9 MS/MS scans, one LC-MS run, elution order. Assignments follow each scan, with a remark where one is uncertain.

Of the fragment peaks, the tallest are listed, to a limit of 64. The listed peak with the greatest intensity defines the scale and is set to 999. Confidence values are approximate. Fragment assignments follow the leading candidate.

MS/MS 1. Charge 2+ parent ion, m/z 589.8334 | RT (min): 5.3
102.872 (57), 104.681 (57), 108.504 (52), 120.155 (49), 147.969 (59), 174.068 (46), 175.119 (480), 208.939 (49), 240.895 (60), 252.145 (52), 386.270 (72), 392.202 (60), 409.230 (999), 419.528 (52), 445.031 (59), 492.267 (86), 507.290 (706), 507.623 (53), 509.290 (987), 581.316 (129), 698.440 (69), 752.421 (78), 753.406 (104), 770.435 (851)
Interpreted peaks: 409.230 y3, 770.435 b5, 175.119 y1, 581.316 p-17^2, 753.406 b5-17, 752.421 b5-18, 386.270 b1, 392.202 y3-17
Putative IDs:
1. [+229.1629]-RTPADPHR - 40%

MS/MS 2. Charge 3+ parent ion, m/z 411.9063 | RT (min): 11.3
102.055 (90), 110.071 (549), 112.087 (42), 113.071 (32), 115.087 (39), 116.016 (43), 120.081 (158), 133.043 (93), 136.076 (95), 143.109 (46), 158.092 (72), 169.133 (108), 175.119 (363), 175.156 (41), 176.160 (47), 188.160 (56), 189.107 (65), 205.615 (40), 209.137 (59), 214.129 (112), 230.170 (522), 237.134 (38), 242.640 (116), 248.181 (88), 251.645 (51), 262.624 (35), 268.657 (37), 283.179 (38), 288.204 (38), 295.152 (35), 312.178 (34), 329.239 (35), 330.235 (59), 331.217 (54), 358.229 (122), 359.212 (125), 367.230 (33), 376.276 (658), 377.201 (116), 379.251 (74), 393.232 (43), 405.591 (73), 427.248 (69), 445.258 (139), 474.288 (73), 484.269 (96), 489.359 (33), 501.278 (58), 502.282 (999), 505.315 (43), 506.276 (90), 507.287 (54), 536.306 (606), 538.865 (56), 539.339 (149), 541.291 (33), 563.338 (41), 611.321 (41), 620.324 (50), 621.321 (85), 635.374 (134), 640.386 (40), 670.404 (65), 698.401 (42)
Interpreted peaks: 502.282 b3, 376.276 y1, 536.306 y2, 230.170 tag ion, 445.258 b2, 635.374 y3, 358.229 b1, 484.269 b3-18, 133.043 immonium C(cam), 474.288 a3, 427.248 b2-18, 670.404 a5, 330.235 a1, 698.401 b5, 268.657 y2^2
Putative IDs:
1. [+229.1629]-QSGPVC[+57.0215]K[+229.1629] - 99%
Chemical formula: C47[13C]8H94N12[15N]2O15S
Protein match: E3 ubiquitin-protein ligase UHRF (UHRF1, A0A8V1AJ28)

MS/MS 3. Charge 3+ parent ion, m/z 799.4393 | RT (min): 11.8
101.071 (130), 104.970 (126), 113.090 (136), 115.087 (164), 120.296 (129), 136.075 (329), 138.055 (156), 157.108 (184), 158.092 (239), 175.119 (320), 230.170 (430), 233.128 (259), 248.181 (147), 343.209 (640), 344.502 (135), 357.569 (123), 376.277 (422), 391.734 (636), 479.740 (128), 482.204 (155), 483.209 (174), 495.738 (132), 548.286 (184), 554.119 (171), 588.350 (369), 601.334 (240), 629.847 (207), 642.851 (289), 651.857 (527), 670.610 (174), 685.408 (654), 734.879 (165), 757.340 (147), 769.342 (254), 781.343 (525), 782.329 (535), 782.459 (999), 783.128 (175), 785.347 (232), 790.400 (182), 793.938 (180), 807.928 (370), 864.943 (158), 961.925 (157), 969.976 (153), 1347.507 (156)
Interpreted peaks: 782.459 y5, 685.408 y4, 343.209 y4^2, 391.734 y5^2, 651.857 b10^2, 230.170 tag ion, 376.277 y1, 807.928 b13^2, 588.350 y3, 642.851 b10-18^2, 601.334 b9^2, 101.071 immonium Q
Putative IDs:
1. [+229.1629]-K[+229.1629]EGEGAGGGTPSQPPPDK[+229.1629] - 90%
Chemical formula: C95[13C]12H173N24[15N]3O34
Protein match: SKI2 subunit of superkiller complex (SKIV2L, A0A8V0ZZI7)

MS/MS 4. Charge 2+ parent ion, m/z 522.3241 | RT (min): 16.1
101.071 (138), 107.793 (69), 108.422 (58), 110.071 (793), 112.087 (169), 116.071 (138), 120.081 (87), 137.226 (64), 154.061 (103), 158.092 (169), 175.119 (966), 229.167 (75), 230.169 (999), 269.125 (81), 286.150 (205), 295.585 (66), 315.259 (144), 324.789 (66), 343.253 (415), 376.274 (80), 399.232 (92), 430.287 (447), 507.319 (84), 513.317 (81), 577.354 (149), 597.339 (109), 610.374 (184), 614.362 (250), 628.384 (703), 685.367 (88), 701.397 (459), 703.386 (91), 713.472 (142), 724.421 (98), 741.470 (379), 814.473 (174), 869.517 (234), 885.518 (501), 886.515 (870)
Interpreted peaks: 230.169 tag ion, 175.119 y1, 628.384 b4, 701.397 y6, 430.287 b2, 343.253 b1, 741.470 b5, 614.362 y5, 869.517 b6, 286.150 y2-17, 610.374 b4-18, 112.087 immonium R-17, 158.092 y1-17, 315.259 a1, 713.472 a5, 101.071 immonium Q, 597.339 y5-17, 399.232 y3-17, 513.317 p-18^2
Putative IDs:
1. [+229.1629]-LSPTLQR - 70%

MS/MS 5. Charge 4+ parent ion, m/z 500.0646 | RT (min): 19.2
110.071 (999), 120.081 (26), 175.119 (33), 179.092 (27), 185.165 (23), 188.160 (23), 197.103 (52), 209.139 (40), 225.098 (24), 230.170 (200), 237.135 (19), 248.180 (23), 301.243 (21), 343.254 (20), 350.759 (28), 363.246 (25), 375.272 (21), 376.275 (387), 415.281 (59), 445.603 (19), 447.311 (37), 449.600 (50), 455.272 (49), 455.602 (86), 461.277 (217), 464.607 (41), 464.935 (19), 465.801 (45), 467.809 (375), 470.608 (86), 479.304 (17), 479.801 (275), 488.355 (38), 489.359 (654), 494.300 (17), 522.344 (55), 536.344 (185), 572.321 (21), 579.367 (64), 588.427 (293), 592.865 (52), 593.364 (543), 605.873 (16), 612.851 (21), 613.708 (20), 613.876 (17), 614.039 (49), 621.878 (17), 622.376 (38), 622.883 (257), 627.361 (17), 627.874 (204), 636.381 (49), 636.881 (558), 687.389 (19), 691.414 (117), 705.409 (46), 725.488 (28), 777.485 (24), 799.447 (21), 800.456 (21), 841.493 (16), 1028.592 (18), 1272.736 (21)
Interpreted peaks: none
Putative IDs: not identified

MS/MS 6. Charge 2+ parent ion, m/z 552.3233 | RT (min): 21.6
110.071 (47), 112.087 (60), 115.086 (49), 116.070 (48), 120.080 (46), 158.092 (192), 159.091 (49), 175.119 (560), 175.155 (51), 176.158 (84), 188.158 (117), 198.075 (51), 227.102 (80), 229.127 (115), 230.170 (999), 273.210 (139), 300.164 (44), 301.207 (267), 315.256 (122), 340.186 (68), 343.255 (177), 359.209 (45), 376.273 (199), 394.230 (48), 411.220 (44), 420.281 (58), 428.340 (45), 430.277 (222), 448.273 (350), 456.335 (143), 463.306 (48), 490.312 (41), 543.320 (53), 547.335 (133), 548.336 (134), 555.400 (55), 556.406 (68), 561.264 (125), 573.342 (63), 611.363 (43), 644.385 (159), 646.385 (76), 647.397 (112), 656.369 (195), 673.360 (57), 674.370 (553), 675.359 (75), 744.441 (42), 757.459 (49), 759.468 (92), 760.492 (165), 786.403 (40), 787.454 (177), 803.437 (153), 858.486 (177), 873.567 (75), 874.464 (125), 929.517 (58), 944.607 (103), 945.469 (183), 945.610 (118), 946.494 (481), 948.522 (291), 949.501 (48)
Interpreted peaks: 230.170 tag ion, 175.119 y1, 674.370 b4, 448.273 b2, 301.207 b1, 430.277 y4, 656.369 y6, 158.092 y1-17, 787.454 b5, 858.486 b6, 803.437 y7, 273.210 a1, 229.127 y2-17, 340.186 int. PEL, 112.087 immonium R-17, 420.281 a2, 929.517 b7, 543.320 p-18^2, 120.080 immonium F, 411.220 int. PELA, 300.164 y3-17, 786.403 y7-17
Putative IDs:
1. [+229.1629]-AFPELAAR - 90%
Chemical formula: C48[13C]4H83N12[15N]O13
Protein match: Ecdysoneless cell cycle regulator (ECD, A0A8V0XZQ6)

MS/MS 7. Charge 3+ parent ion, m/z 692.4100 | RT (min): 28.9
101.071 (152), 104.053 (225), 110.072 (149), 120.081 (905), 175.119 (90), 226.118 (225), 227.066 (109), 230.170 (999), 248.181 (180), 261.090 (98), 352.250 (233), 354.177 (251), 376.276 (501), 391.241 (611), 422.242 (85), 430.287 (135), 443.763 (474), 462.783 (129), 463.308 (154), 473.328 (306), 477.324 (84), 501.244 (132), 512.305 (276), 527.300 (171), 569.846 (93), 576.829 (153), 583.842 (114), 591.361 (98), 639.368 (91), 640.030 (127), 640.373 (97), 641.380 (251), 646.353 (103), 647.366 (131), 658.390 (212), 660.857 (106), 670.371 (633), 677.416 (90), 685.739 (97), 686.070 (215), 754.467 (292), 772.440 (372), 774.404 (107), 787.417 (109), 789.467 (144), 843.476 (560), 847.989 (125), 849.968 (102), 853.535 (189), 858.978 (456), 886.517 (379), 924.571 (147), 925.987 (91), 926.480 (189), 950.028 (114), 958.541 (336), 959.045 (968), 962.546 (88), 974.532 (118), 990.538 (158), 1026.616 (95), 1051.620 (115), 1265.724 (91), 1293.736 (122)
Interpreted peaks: none
Putative IDs: unknown

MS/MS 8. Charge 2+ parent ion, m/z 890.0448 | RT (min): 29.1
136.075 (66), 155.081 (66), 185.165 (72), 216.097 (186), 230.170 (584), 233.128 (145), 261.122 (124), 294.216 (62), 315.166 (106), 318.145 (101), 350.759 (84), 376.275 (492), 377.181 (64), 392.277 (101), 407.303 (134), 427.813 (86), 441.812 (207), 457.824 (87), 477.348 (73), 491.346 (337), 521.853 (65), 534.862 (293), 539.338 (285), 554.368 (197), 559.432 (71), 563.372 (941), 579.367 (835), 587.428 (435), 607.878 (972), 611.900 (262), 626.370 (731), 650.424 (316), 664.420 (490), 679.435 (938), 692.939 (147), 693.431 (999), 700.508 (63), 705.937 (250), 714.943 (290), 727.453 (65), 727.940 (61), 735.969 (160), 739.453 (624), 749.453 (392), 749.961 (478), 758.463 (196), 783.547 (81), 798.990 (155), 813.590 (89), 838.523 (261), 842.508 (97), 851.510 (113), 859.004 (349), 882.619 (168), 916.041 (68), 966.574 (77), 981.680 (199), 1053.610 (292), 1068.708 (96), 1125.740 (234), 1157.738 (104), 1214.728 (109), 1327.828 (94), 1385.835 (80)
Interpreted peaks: none
Putative IDs: unidentified

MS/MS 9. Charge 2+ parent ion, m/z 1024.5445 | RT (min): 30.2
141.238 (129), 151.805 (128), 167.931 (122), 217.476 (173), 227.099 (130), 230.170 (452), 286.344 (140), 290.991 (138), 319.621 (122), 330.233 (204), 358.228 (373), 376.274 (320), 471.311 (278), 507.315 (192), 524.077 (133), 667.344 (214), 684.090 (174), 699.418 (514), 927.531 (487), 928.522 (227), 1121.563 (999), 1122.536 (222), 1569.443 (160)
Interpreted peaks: 699.418 b4, 927.531 b6, 230.170 tag ion, 358.228 b1, 376.274 y1, 471.311 b2, 667.344 y3, 330.233 a1, 507.315 y2
Putative IDs:
1. [+229.1629]-QLLDLDPEVEC[+57.0215]MK[+229.1629] - 99%
Chemical formula: C83[13C]8H152N18[15N]2O28S2

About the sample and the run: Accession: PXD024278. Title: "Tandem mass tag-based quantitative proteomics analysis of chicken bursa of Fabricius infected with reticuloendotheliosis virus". The biological source of the sample is Gallus gallus. Sample conditions: strain: specific-pathogen-free chicken; material: bursa of Fabricius; fraction: 5. Proteins were proteolysed with trypsin. Setup: Q Exactive Plus, HCD.